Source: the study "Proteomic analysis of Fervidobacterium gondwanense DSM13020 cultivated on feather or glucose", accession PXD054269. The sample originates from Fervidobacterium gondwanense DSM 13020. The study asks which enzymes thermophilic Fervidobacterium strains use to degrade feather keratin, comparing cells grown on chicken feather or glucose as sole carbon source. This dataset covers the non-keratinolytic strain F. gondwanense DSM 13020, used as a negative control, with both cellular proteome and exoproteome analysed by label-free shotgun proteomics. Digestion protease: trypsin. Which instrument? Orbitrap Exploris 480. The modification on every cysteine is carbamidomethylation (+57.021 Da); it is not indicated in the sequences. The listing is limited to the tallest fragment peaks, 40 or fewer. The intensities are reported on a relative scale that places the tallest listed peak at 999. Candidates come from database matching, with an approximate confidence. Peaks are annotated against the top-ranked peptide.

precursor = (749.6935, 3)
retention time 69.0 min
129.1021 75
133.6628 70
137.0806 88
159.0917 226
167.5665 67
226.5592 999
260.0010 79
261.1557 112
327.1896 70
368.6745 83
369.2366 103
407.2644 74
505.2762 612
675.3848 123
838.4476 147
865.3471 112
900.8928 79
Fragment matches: 261.1557 = y2 +NK; 505.2762 = y4 +PF; 675.3848 = y6 +AV; 838.4476 = y7 +Y; 129.1021 = y1-H2O; 159.0917 = immonium W
Possible peptides:
- AFRDNCTWGTTVYAVPFNK 90%
Mods: only the fixed ones | Molecular formula: C102H147N27O29S | Monoisotopic mass: 2246.0579 Da | Precursor error: +0.4 ppm | Backbone bonds with an ion: 4 of 18 | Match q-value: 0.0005 | Protein match: Carbohydrate ABC transporter substrate-binding protein, CUT1 family (SAMN02745226_01350, A0A1M7SYG6) | Organism: Fervidobacterium gondwanense | Observed mass: 2246.059 Da